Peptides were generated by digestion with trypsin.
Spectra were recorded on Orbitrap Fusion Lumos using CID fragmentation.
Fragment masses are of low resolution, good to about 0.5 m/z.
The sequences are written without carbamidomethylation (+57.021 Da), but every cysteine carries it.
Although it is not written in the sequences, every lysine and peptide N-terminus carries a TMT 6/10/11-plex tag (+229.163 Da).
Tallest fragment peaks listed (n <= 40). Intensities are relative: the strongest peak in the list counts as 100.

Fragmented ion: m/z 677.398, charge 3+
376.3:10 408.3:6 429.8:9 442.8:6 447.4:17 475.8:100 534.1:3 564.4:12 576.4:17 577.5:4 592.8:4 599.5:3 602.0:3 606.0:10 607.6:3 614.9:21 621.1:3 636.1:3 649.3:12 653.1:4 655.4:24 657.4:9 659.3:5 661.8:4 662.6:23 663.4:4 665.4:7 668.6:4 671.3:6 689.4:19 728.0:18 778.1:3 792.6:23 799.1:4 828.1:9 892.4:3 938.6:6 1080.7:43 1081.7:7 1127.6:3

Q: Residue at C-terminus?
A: K, lysine.

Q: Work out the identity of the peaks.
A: {"376.3": "y1", "447.4": "y2", "576.4": "y3", "689.4": "y4", "1127.6": "b7", "564.4": "b7(2+)", "614.9": "b8(2+)", "728.0": "b10(2+)", "792.6": "b11(2+)", "606.0": "b8-18(2+)", "662.6": "b9-18(2+)", "828.1": "b12(2+) or y12-18(2+)", "577.5": "y3 M+1"}

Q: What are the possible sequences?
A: QRWENIATILEAK [0.99]

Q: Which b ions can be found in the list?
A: b7, b8, b10 and b11.

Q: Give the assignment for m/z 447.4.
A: m/z 447.4 corresponds to y2, i.e. the last 2 residues (AK), charge 1+.

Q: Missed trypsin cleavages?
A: 1: after R2.